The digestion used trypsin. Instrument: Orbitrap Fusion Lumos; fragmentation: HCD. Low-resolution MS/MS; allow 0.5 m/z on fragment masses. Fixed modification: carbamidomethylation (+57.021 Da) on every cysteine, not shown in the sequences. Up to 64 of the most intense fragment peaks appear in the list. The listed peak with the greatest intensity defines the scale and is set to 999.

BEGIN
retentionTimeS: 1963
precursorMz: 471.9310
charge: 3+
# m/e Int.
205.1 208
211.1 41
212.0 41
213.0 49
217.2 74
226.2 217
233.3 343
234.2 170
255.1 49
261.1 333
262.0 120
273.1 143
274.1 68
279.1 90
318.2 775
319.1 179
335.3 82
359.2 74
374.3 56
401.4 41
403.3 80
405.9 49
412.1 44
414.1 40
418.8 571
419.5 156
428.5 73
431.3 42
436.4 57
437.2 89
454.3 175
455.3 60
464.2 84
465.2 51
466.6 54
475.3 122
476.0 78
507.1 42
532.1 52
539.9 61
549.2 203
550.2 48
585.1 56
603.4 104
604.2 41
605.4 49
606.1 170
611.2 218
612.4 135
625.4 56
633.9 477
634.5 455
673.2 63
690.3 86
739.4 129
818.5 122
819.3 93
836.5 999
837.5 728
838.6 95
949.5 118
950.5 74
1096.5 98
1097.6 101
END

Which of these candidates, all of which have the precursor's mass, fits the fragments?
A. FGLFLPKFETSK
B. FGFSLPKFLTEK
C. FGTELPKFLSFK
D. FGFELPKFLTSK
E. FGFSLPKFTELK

Result: A, FGLFLPKFETSK.

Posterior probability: 0.99
Matched peaks: 205.1 is b2, 217.2 is y2-NH3, 234.2 is y2, 318.2 is b3, 335.3 is y3, 418.8 is y7²⁺, 464.2 is y4, 475.3 is y8²⁺, 476.0 is b8²⁺, 549.2 is y9²⁺, 605.4 is y10²⁺, 611.2 is y5, 633.9 is y11²⁺, 634.5 is b11²⁺, 739.4 is y6, 836.5 is y7, 949.5 is y8, 1096.5 is y9